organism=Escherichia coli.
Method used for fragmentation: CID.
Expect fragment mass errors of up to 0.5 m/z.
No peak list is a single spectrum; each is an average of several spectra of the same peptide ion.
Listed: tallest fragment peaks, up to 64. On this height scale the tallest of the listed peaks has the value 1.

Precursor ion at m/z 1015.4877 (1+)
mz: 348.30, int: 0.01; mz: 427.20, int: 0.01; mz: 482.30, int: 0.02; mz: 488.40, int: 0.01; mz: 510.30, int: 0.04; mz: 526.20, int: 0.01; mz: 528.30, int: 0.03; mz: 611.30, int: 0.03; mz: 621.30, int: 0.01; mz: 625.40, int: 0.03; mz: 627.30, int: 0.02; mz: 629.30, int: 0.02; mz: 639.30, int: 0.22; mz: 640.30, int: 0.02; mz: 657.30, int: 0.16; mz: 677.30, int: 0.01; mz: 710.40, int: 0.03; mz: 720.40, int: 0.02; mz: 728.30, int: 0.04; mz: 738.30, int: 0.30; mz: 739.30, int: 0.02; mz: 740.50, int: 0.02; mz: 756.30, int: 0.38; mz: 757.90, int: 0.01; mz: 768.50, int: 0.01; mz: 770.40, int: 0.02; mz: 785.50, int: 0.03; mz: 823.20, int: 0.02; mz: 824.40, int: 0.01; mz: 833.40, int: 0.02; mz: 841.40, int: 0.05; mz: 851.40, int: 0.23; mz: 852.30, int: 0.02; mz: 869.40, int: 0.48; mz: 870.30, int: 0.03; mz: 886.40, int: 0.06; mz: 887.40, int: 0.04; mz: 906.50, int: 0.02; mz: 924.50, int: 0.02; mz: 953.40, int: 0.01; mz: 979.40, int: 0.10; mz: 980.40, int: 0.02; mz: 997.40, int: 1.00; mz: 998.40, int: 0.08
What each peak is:
precursor-H2O: 997.40
b7: 869.40
b6: 756.30
b6-H2O: 738.30
b7-H2O: 851.40
b5-H2O: 639.30
b5: 657.30
b4-H2O: 510.30
b7 iso1: 870.30
y5: 625.40
b6-H2O iso1: 739.30
b7-H2O iso1: 852.30
b5-H2O iso1: 640.30
Peptide call: ETC[+57.0215]HEVLK
Estimated probability: 99%
Modifications: carbamidomethylation on C3
Molecular formula: C42H70N12O15S
Intensity explained: 78%
Cleavages seen: 4 of 7
Species: Escherichia coli
Residues whose order the peaks leave open: E1-C3, H4-E5